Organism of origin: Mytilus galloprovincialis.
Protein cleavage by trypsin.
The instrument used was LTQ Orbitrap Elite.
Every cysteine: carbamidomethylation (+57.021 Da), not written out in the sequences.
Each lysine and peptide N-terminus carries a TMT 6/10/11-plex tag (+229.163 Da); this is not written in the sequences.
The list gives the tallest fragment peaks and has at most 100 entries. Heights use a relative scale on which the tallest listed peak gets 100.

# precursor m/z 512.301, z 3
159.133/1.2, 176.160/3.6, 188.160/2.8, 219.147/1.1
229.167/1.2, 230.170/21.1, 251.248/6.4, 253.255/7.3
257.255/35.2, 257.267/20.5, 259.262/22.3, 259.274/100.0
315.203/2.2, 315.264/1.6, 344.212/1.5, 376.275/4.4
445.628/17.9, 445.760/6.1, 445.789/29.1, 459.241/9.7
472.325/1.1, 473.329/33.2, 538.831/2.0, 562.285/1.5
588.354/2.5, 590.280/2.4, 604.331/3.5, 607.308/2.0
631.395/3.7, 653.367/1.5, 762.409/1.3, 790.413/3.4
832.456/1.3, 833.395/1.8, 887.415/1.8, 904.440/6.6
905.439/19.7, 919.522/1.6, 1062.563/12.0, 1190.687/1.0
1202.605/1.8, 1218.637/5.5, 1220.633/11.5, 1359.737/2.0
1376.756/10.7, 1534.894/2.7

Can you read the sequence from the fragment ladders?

The precursor m/z of 512.301 at charge 3+ translates to a neutral mass of 1533.881 Da.

y series read C-terminus first; origin at water plus a proton (19.018):
y1 376.275: +357.257 = K(+229.16)
y2 473.329: +97.054 = P
y3 588.354: +115.025 = D
MH+ exceeds the last y ion by 946.53, corresponding to a gap (residues unknown)

The b ladder begins at 1.007 (a proton) and is read from the N-terminus:
b1 344.212: +343.205 = N with the terminal +229.16
b2 459.241: +115.029 = D
b3 590.280: +131.039 = M
b5 1062.563: +472.283 = a mass that would fit D + K(+229.16)
From the end of the b ladder to the whole peptide (MH+, less water): 454.31 = a mass that would fit K(+229.16) + P

From b 590.280, y 588.354 and the neutral mass: 357.26 = K(+229.16)

It matches NDMKDPK, which is 1533.879 Da by calculation.

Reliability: high
Marked peaks: {"whole tag": 230.170, "b1": 344.212, "y1": 376.275, "b2": 459.241, "y2": 473.329, "y5^2+": 538.831, "a3": 562.285, "y3": 588.354, "b3": 590.280, "b5": 1062.563, "p": 1534.894}